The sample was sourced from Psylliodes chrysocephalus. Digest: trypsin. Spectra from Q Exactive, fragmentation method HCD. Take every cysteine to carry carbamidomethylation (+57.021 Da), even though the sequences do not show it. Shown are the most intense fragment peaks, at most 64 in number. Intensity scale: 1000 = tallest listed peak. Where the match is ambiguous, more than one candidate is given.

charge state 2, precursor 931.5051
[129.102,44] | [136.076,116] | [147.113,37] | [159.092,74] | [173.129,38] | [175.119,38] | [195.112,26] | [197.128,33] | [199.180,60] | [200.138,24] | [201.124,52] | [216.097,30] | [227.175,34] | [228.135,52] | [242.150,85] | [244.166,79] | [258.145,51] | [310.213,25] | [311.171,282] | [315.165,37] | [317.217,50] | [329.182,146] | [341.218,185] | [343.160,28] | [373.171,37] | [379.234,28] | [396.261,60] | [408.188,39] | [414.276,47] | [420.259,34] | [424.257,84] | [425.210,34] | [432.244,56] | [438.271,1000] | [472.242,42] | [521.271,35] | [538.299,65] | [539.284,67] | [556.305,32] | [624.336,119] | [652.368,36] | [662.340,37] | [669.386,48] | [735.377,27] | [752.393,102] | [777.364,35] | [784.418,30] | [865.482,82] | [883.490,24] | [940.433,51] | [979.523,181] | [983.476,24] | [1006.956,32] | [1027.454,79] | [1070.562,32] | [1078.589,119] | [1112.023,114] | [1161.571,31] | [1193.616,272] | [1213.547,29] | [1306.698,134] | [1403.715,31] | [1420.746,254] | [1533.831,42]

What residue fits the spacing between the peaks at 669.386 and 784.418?
Here the gap is 115.032, a match for aspartate (D) with its residue mass of 115.027.

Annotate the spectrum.
147.113: y1, 244.166: y2, 341.218: y3, 438.271: y4, 624.336: y6, 752.393: y7, 865.482: y8, 979.523: y9, 1078.589: y10, 1193.616: y11, 1306.698: y12, 1420.746: y13, 1533.831: y14, 242.150: b3, 329.182: b4, 556.305: b6, 669.386: b7, 784.418: b8, 883.490: b9, 129.102: y1-18, 420.259: y4-18, 1403.715: y13-17, 311.171: b4-18, 424.257: b5-18, 538.299: b6-18, 539.284: b6-17, 652.368: b7-17, 173.129: internal LS-28, 195.112: internal PP, 200.138: internal IN-28, 201.124: internal LS, 228.135: internal IN, 258.145: internal GLS, 315.165: internal SIN, 343.160: internal NLD

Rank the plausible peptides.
{"AGLSINLDVNIQGEPPPK": "firm"}

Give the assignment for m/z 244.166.
Ion: y2. m/z: 244.166. Corresponds to the last 2 residues (PK), charge 1+.

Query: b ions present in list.
b3, b4, b6, b7, b8 and b9.

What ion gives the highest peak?
The peak at m/z 438.271 belongs to y4, i.e. the last 4 residues (PPPK), charge 1+.

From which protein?
non-specific serine/threonine protein kinase (PSYICH_LOCUS4557, A0A9P0CR31), residues 3474 to 3491.